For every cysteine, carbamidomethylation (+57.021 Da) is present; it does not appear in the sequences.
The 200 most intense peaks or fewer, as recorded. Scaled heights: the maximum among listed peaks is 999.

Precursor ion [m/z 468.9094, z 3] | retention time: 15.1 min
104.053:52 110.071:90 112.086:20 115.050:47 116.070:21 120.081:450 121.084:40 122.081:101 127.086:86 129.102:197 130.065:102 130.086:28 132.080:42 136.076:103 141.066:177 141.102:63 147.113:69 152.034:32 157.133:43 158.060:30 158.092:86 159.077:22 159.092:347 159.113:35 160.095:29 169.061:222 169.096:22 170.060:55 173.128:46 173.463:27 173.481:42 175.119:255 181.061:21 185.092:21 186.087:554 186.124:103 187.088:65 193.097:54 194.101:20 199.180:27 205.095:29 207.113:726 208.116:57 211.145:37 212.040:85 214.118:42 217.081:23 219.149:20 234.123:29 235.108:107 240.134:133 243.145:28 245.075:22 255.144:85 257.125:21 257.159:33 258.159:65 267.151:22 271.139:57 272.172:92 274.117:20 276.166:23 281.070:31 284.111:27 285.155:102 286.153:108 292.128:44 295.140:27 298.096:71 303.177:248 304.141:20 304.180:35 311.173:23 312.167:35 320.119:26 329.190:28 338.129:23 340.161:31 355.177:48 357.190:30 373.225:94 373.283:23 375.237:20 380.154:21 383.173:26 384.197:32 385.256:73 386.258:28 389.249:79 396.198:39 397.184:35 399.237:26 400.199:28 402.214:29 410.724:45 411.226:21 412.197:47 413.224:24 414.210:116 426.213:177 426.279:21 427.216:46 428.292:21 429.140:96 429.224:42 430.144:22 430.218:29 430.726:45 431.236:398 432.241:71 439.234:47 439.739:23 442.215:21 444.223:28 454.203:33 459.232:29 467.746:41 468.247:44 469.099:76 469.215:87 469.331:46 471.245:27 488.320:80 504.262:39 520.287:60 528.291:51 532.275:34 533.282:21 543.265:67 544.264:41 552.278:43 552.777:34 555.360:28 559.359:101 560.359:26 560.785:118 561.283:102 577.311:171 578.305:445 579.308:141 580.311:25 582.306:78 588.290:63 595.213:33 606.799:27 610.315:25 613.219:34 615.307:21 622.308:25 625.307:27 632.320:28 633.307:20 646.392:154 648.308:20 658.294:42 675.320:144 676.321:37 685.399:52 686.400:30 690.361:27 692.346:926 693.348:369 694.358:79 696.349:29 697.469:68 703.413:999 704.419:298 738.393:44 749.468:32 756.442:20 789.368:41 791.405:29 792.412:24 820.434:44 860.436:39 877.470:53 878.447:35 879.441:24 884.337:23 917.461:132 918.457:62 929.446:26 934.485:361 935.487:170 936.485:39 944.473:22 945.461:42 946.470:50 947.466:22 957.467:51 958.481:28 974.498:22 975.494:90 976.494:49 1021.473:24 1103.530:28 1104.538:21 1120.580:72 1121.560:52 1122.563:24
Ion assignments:
112.09  R-NH3 immonium
120.08  F immonium
121.08  F immonium M+1
158.09  a2
159.09  W immonium
160.10  W immonium M+1
169.06  b2-NH3
175.12  y1
186.09  b2
186.12  int(NV-CO)
187.09  b2 M+1
214.12  int(NV)
257.13  int(QQ)
257.16  a3
285.16  b3
286.15  y2-NH3
303.18  y2
304.18  y2 M+1
357.19  b5++
400.20  int(NVW)
413.22  y3-H2O
414.21  b6++
429.22  int(WK(+114.04))
431.24  y3
432.24  y3 M+1
459.23  y6-NH3++
528.29  int(VWK(+114.04))
543.27  b8-NH3++
552.28  y7-NH3++
552.78  y7-NH3++ M+1
560.79  y7++
561.28  y7++ M+1
578.31  y4
579.31  y4 M+1
580.31  y4 M+2
606.80  b9-H2O++
610.32  y8++
675.32  y5-NH3
676.32  y5-NH3 M+1
692.35  y5
693.35  y5 M+1
696.35  b5-NH3
917.46  y6-NH3
918.46  y6-NH3 M+1
934.49  y6
935.49  y6 M+1
936.49  y6 M+2
1103.53  y7-NH3
1104.54  y7-NH3 M+1
Sequence: ANVWK(+114.04)NFQQR (prob. 0.99)
PTMs: a diglycine remnant of ubiquitin on K5
Monoisotopic mass: 1403.7058 Da
Explained intensity: 43%
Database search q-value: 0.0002
From protein: Long-chain fatty acid transport protein 5 (Slc27a5, Q4LDG0)
Position in protein: 412-421
Species: Mus musculus
Residues the ladder does not order: A1-N2
Likely also present: MCHPSVDGFTPR, 3+, precursor 468.54. Ions: y2 272.17, b3 429.14, y4 520.29, y5 577.31, b5 613.22, y7 791.41, b8 884.34, y9 975.49

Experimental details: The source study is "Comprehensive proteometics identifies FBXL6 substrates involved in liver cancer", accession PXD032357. The biological material was derived from Mus musculus. Sample conditions: material: liver tissue; health: tumour-adjacent tissue. Enzymatic digestion was performed using trypsin. The mass spectrometer used was Orbitrap Fusion, with HCD as the fragmentation method.